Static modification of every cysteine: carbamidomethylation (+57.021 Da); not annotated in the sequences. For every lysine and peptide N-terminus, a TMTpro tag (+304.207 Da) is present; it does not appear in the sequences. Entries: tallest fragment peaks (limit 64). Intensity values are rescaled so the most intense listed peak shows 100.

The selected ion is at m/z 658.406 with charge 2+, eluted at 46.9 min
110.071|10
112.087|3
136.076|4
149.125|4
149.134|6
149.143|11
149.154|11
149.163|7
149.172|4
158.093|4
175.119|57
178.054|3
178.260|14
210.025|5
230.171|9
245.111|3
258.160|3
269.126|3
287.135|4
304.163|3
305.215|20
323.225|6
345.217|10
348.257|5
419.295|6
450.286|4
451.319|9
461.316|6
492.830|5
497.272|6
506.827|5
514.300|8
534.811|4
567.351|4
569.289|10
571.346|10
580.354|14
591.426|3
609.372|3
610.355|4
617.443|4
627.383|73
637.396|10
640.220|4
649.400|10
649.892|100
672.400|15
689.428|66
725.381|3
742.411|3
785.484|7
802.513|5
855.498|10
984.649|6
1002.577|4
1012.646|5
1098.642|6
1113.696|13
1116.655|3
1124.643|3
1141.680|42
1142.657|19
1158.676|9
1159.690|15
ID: RLDLPIER
Confidence: confident
Could also be: none close
Modifications: only the fixed ones
Chemical formula: C52[13C]7H103N15[15N]2O16
Calculated mass: 1314.7944 Da
Explained intensity: 59%
Bonds covered: 7 of 7
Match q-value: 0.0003
Observed mass: 1314.797 Da
Residues whose order the peaks leave open: none
Marked peaks:
110.071|10 unknown
112.087|3 R-NH3 immonium
136.076|4 unknown
149.125|4 unknown
149.134|6 unknown
149.143|11 unknown
149.154|11 unknown
149.163|7 unknown
149.172|4 unknown
158.093|4 y1-NH3
175.119|57 y1
178.054|3 unknown
178.260|14 unknown
210.025|5 unknown
230.171|9 unknown
245.111|3 unknown
258.160|3 unknown
269.126|3 unknown
287.135|4 y2-NH3
304.163|3 y2
305.215|20 whole tag
323.225|6 unknown
345.217|10 unknown
348.257|5 unknown
419.295|6 unknown
450.286|4 b5^2
451.319|9 unknown
461.316|6 b1
492.830|5 unknown
497.272|6 y4-NH3
506.827|5 b6^2
514.300|8 y4
534.811|4 unknown
567.351|4 unknown
569.289|10 unknown
571.346|10 b7^2
580.354|14 unknown
591.426|3 unknown
609.372|3 y5-H2O
610.355|4 y5-NH3
617.443|4 unknown
627.383|73 y5
637.396|10 unknown
640.220|4 unknown
649.400|10 precursor-H2O^2
649.892|100 precursor-NH3^2
672.400|15 b3-NH3
689.428|66 b3
725.381|3 y6-NH3
742.411|3 y6
785.484|7 b4-NH3
802.513|5 b4
855.498|10 y7
984.649|6 a6
1002.577|4 unknown
1012.646|5 b6
1098.642|6 unknown
1113.696|13 unknown
1116.655|3 unknown
1124.643|3 unknown
1141.680|42 unknown
1142.657|19 unknown
1158.676|9 unknown
1159.690|15 unknown

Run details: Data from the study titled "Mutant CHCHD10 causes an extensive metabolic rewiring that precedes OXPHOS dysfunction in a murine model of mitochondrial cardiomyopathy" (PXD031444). organism=Mus musculus. Sample details: material: heart. Digested with trypsin. The instrument was Orbitrap Fusion Lumos, and the fragmentation method was HCD.